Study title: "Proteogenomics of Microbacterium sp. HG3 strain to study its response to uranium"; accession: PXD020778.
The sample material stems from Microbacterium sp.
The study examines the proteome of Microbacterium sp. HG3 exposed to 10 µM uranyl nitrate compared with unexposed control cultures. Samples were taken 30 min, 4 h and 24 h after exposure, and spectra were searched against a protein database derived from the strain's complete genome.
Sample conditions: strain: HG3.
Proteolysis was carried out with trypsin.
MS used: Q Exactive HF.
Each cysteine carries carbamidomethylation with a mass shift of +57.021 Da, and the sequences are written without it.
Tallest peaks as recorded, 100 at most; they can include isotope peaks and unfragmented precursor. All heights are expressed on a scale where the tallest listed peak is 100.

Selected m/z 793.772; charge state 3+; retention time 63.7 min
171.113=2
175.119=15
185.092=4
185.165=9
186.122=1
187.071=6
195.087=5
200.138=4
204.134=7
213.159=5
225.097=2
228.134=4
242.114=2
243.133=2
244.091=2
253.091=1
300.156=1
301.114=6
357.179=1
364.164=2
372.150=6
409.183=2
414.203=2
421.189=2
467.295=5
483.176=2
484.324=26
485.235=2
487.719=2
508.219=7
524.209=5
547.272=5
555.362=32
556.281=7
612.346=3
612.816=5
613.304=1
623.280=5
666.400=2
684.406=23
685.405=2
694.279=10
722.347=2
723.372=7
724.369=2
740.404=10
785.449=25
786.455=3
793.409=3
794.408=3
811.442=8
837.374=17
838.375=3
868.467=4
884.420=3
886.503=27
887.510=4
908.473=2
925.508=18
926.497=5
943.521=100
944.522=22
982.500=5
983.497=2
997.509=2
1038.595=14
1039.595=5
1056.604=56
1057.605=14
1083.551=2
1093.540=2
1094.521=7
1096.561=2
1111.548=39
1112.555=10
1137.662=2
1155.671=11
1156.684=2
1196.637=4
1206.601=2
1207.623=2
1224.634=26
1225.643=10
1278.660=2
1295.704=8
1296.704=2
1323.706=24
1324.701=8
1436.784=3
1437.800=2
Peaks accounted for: 171.113 -> int. IG, 175.119 -> y1, 185.165 -> int. LV-CO, 187.071 -> int. GE, 200.138 -> a2, 213.159 -> int. LV, 228.134 -> b2, 243.133 -> int. EL, 244.091 -> int. GGE, 300.156 -> int. GEL, 301.114 -> int. GGGE, 357.179 -> int. GGEL, 467.295 -> y4-NH3, 484.324 -> y4, 547.272 -> b11-H2O 2+, 555.362 -> y5, 556.281 -> b11 2+, 612.346 -> b5, 612.816 -> b12 2+, 666.400 -> y6-H2O, 684.406 -> y6, 685.405 -> y6 M+1, 723.372 -> b6-NH3, 724.369 -> b6-NH3 M+1, 740.404 -> b6, 785.449 -> y7, 786.455 -> y7 M+1, 811.442 -> b7, 868.467 -> b8, 886.503 -> y8, 887.510 -> y8 M+1, 925.508 -> y9-H2O, 926.497 -> y9-NH3, 943.521 -> y9, 944.522 -> y9 M+1, 982.500 -> b10, 983.497 -> b10 M+1, 1038.595 -> y10-H2O, 1039.595 -> y10-H2O M+1, 1056.604 -> y10, 1057.605 -> y10 M+1, 1083.551 -> a11, 1093.540 -> b11-H2O, 1094.521 -> b11-NH3, 1111.548 -> b11, 1112.555 -> b11 M+1, 1137.662 -> y11-H2O, 1155.671 -> y11, 1156.684 -> y11 M+1, 1196.637 -> a12, 1224.634 -> b12, 1225.643 -> b12 M+1, 1295.704 -> a13, 1296.704 -> a13 M+1, 1323.706 -> b13, 1324.701 -> b13 M+1, 1436.784 -> b14
Peptide: QVDRLQAGGGELVIGTTEAPIVR 99%
Molecular formula: C102H175N31O34; Calculated monoisotopic mass: 2378.2918 Da; Observed mass: 2378.294 Da